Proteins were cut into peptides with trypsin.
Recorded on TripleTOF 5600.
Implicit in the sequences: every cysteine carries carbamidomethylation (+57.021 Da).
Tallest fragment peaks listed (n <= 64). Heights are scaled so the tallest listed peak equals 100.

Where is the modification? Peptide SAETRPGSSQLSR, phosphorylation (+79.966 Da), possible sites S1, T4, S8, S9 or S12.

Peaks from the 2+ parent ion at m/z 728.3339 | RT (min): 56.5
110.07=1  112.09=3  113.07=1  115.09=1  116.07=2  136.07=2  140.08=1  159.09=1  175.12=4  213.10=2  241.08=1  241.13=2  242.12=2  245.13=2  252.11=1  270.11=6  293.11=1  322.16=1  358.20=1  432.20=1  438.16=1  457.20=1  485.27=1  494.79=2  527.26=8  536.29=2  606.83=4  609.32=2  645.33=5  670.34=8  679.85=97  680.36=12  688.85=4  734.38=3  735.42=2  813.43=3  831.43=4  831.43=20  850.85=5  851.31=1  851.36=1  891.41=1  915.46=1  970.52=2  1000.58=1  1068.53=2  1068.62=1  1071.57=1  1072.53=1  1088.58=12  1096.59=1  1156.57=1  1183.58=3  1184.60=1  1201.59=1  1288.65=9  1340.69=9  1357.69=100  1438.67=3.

With the modification at S1, the peptide reads S(+79.97)AETRPGSSQLSR. The evidence from y11++ at 609.32, y10 at 1088.58 and y12 at 1288.65 fits S1 and not T4. The signal assigned to y8 at 831.43, y10 at 1088.58 and y12 at 1288.65 is compatible with S1 and not with S8. Placement on S1 fits y8 at 831.43, y10 at 1088.58 and y12 at 1288.65; placement on S9 does not.

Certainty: high
Ions assigned: 112.09 immonium R-NH3 | 175.12 y1 | 245.13 y2-NH3 | 485.27 y9-H2O++ | 527.26 b5-H3PO4 | 609.32 y11++ | 734.38 y7 | 813.43 y8-H2O | 831.43 y8 | 970.52 y9-NH3 | 1071.57 y10-NH3 | 1088.58 y10 | 1183.58 b12-H3PO4 | 1288.65 y12